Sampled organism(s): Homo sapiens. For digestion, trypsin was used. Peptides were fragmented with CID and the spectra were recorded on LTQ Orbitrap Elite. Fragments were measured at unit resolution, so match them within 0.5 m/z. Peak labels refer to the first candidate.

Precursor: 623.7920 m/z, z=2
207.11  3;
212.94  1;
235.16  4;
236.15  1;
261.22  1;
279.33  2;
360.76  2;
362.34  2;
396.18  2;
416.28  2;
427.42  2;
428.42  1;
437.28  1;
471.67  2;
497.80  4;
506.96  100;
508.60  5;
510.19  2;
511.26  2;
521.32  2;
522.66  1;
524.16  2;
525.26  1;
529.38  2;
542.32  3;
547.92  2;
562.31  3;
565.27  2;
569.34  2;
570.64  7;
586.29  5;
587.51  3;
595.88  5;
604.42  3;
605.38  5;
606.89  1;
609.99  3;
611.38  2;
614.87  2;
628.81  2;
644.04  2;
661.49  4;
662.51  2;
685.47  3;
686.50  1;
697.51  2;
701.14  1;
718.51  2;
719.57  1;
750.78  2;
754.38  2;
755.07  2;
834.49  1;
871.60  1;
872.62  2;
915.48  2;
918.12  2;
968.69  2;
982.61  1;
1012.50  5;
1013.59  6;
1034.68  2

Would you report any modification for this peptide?
None.

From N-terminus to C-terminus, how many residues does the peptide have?
A total of 11 residues.

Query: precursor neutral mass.
Result 1245.569 Da; calc: (m/z − 1.00728) × 2.

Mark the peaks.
[(207.11, "a2"), (235.16, "b2"), (416.28, "y3"), (506.96, "y9++"), (529.38, "y4"), (542.32, "y10++"), (562.31, "b5"), (586.29, "y5"), (614.87, "p-H2O++"), (661.49, "b6"), (662.51, "b6 M+1"), (685.47, "y6"), (686.50, "y6 M+1"), (1012.50, "y9")]

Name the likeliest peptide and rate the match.
YAPTEVGLHEM, 0.99